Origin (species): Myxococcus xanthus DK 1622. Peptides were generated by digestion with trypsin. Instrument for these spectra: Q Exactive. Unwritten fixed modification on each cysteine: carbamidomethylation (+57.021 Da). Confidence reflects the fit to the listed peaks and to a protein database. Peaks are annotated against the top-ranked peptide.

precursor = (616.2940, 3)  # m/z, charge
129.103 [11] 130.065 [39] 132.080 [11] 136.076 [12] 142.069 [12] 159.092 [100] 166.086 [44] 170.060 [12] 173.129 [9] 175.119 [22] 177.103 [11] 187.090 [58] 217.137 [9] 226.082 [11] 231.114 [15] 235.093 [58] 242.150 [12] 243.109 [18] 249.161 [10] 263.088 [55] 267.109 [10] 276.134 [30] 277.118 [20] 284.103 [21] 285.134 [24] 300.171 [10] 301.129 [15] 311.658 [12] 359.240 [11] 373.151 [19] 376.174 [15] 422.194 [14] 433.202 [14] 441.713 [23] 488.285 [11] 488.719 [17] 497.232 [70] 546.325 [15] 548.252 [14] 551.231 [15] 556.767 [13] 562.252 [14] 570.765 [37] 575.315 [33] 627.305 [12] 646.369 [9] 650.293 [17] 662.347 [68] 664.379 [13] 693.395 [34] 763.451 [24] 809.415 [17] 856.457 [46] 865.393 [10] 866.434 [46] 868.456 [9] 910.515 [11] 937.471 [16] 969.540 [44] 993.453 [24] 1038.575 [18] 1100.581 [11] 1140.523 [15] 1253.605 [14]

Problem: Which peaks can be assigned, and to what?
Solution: 166.086 [y1 +F] | 285.134 [b2 +FH] | 422.194 [b3 +H] | 551.231 [b4 +E] | 865.393 [b7 +VTN] | 433.202 [b7++] | 993.453 [b8 +Q] | 497.232 [b8++] | 1140.523 [b9 +F] | 570.765 [b9++] | 1253.605 [b10 +L] | 627.305 [b10++] | 276.134 [y2-H2O] | 277.118 [y2-NH3] | 488.719 [b8-NH3++] | 562.252 [b9-NH3++] | 159.092 [Imm-W]

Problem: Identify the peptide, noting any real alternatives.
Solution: FHHEVTNQFLWNQF (0.99)
Probable second peptide in the scan: IGAVHSVVFAGFSSEALR [z=3] - 175.119 [y1] | 242.150 [b3] | 359.240 [y3] | 488.285 [y4] | 575.315 [y5] | 662.347 [y6] | 664.379 [b7] | 809.415 [y7] | 866.434 [y8] | 910.515 [b9] | 937.471 [y9] | 1038.575 [b11]